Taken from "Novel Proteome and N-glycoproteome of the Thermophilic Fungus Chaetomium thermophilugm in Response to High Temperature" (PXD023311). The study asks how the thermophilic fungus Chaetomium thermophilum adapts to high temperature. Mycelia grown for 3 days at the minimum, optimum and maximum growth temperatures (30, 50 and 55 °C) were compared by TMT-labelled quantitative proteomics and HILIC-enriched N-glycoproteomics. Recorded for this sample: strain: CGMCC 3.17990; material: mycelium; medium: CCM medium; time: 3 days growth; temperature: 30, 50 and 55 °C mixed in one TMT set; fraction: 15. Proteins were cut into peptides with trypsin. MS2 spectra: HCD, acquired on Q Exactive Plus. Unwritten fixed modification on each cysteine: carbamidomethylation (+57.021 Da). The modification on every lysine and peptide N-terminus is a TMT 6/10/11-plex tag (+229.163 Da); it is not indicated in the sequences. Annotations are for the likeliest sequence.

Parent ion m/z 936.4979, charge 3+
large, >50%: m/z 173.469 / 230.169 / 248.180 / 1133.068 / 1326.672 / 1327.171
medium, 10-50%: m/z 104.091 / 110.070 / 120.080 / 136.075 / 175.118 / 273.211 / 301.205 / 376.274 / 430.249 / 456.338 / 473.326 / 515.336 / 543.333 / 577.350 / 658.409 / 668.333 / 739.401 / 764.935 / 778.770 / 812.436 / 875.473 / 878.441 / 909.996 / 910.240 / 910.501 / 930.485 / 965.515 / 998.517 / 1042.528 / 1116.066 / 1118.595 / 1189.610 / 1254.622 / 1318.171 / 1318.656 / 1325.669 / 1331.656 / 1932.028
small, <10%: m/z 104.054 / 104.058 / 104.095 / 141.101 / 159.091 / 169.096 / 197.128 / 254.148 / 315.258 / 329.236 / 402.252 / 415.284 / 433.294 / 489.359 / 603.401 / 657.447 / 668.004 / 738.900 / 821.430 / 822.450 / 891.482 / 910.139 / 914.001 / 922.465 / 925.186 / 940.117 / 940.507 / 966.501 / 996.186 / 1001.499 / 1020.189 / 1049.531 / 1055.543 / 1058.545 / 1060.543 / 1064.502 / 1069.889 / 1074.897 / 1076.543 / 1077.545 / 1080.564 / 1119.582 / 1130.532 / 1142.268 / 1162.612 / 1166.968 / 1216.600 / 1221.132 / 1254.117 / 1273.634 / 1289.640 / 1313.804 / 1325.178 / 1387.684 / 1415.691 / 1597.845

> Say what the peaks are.
120.080  F immonium
230.169  tag ion
273.211  a1
301.205  b1
376.274  y1
402.252  a2
415.284  y2-18
430.249  b2
433.294  y2
515.336  a3
543.333  b3
577.350  y4
738.900  b11^2+
739.401  b11^2+ 13C
812.436  b6
878.441  y7
930.485  precursor-18^3+
965.515  b16^2+
998.517  y17^2+
1042.528  b8-18
1049.531  b18-18^2+
1058.545  b18^2+
1060.543  b8
1064.502  y9
1116.066  b19^2+
1133.068  y20^2+
1189.610  y21^2+
1216.600  b22^2+
1254.117  y22^2+
1254.622  y22^2+ 13C
1331.656  y12

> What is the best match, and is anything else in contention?
  AELPGDFTFIRPAVADGEDSGGK (confidence 90%)